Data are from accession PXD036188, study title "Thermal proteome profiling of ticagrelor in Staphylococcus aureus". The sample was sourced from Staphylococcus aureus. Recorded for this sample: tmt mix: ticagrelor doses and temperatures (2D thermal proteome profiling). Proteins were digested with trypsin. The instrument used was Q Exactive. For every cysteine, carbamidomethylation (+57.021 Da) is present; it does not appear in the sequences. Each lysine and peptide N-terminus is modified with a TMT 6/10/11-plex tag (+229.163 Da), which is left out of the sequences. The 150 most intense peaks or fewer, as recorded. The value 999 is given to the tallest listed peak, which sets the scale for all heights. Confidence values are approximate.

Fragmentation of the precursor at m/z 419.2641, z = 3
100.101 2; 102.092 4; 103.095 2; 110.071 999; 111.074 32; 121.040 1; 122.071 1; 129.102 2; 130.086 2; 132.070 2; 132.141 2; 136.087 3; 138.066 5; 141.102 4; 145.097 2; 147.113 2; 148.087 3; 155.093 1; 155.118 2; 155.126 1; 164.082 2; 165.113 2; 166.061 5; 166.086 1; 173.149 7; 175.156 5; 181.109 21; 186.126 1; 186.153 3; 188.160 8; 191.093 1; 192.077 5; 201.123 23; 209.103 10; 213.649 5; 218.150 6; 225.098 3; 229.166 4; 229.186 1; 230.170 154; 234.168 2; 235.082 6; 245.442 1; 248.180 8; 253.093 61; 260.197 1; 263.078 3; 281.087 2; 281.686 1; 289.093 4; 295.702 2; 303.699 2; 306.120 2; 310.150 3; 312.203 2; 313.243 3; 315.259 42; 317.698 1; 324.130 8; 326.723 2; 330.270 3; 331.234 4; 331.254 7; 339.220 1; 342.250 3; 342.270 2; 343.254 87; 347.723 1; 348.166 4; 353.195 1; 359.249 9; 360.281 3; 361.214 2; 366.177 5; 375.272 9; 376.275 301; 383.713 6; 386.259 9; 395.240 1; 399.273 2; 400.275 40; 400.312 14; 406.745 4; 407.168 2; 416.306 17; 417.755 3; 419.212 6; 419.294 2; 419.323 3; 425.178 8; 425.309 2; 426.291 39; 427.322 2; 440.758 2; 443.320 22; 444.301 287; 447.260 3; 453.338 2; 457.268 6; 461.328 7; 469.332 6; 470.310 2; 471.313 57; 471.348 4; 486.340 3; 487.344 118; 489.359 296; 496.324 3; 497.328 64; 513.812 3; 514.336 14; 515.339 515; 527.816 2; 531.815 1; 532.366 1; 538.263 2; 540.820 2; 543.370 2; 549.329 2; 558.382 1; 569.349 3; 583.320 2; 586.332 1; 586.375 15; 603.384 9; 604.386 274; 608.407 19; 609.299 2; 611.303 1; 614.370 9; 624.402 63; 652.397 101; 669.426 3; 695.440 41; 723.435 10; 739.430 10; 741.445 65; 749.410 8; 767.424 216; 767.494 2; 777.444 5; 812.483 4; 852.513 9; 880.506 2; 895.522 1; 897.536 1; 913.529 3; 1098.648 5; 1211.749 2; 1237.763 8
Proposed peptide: ITAHDIK
Assignment confidence: confident, 99%
Chemical formula: C51[13C]8H100N12[15N]2O15
Monoisotopic mass: 1254.7702 Da
Bond coverage: 6 of 6
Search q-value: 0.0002
Protein: Acetyl-coenzyme A carboxylase carboxyl transferase subunit alpha (accA, Q99TG3)
Protein positions: 246-252
Organism: Staphylococcus aureus
Neutral mass: 1254.770 Da
Interpreted peaks:
- y1, 376.275
- y2, 489.359
- y3, 604.386
- y4, 741.445
- y5, 812.483
- y5++, 406.745
- y6, 913.529
- y6++, 457.268
- b1, 343.254
- b2, 444.301
- b3, 515.339
- b4, 652.397
- b5, 767.424
- b6, 880.506
- b6++, 440.758
- y1-NH3, 359.249
- y2-H2O, 471.348
- y3-H2O, 586.375
- y4-H2O, 723.435
- y6-H2O, 895.522
- b2-H2O, 426.291
- b3-H2O, 497.328
- b4-H2O++, 317.698
- b5-H2O, 749.410
- a1, 315.259
- a2, 416.306
- a3, 487.344
- a4, 624.402
- a5, 739.430
- a6, 852.513
- int AH-CO, 181.109
- int AH, 209.103
- int HD-CO, 225.098
- int HD, 253.093
- int TAH, 310.150
- int AHD, 324.130
- int HDI, 366.177
- int TAHD, 425.178
- H immonium, 110.071
- cleaved tag, 230.170
- H immonium M+1, 111.074